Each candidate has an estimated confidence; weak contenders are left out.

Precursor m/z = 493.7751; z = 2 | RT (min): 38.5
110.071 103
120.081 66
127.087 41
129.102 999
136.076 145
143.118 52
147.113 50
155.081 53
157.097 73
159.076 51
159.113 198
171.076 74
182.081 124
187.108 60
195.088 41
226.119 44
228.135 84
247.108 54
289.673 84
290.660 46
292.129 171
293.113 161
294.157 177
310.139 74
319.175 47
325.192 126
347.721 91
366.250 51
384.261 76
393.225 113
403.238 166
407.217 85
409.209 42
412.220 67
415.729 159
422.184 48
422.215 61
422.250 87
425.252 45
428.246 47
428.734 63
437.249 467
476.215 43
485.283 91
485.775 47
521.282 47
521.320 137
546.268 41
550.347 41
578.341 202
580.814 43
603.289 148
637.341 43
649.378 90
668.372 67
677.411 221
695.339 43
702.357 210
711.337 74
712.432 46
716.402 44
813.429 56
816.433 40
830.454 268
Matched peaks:
- imm H, 110.071
- a2, 129.102
- imm Y, 136.076
- b2, 157.097
- y1, 182.081
- GH internal, 195.088
- VQ internal, 228.135
- b6(2+), 289.673
- y2-H2O, 292.129
- y2-NH3, 293.113
- VGH internal, 294.157
- y2, 310.139
- b4-H2O, 366.250
- b4, 384.261
- VGHV internal, 393.225
- b8(2+), 403.238
- y7-NH3(2+), 407.217
- y3, 409.209
- y7(2+), 415.729
- GHVQ internal, 422.215
- KVGH internal, 422.250
- y4, 546.268
- a6, 550.347
- b6, 578.341
- y5, 603.289
- b7, 677.411
- y6, 702.357
- y7-NH3, 813.429
- y7, 830.454
Leading candidate: GVKVGHVQY
Conf.: confident, 99%
Runners-up: n/a
Elemental formula: C45H71N13O12; Calculated mass: 985.5345 Da; Precursor mass error: +1.1 ppm; Share of listed intensity explained: 62%; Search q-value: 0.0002; Protein's organism: Homo sapiens; Neutral mass: 985.536 Da; Order taken from the database: G1-V2

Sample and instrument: Sample organism: Homo sapiens. No protease digestion was performed before the peptides were measured. Mass spectrometer Orbitrap Fusion Lumos, fragmentation HCD.